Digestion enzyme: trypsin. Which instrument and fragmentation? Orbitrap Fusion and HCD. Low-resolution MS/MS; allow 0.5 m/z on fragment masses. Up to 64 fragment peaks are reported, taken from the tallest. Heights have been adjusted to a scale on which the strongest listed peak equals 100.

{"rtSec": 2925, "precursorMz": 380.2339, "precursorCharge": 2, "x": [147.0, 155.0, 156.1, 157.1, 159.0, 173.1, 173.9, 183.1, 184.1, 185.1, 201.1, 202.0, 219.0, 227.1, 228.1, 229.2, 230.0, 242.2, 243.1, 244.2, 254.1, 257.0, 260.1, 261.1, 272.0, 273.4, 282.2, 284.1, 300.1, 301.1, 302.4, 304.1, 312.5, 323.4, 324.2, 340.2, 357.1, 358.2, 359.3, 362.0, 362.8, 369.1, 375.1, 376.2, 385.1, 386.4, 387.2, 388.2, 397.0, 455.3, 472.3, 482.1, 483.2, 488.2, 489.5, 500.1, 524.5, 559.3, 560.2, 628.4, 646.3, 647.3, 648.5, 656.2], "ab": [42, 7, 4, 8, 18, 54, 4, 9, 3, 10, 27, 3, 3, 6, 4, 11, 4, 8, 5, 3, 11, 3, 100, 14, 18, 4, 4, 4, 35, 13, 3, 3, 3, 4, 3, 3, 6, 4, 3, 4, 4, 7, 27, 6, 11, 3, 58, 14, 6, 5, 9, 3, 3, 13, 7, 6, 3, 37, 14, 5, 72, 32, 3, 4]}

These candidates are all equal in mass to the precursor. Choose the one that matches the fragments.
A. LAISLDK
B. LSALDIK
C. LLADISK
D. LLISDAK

The answer is B.

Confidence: 0.99
Fragment annotation: {"147.0": "y1", "173.1": "a2", "183.1": "b2-H2O", "201.1": "b2", "242.2": "y2-H2O", "254.1": "b3-H2O", "260.1": "y2", "272.0": "b3", "375.1": "y3", "376.2": "y3 isotope", "385.1": "b4", "482.1": "b5-H2O", "488.2": "y4", "500.1": "b5", "559.3": "y5", "560.2": "y5 isotope", "628.4": "y6-H2O", "646.3": "y6", "647.3": "y6 isotope"}